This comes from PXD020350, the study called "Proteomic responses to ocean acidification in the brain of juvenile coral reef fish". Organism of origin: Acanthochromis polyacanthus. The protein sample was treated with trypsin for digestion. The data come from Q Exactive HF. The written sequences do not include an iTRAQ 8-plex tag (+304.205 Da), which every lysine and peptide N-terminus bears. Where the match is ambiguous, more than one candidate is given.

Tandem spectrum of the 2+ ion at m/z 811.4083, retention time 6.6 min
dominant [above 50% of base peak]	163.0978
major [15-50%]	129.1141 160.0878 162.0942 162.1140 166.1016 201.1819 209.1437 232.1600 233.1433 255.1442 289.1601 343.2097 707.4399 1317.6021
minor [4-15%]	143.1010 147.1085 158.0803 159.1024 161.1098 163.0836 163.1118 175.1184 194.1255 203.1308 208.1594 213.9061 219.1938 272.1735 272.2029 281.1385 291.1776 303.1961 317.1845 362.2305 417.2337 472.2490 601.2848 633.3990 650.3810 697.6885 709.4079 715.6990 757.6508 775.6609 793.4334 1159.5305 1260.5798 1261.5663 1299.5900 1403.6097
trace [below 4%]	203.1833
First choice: GTSQSQQEEAPR
Confidence: confident, 99%
Other possibilities: none
PTMs: only the fixed ones
Theoretical neutral mass: 1620.8010 Da
Error: +0.6 ppm
Backbone bonds with an ion: 7 of 11
Protein: RNA polymerase II subunit A C-terminal domain phosphatase (A0A3Q1GQP7)
Protein positions: 809-820
Precursor neutral mass: 1620.802 Da
Ions assigned: 129.1141: immonium R; 175.1184: y1; 255.1442: y2-NH3; 272.1735: y2; 343.2097: y3; 362.2305: b1; 472.2490: y4; 601.2848: y5; 1159.5305: y10; 1260.5798: y11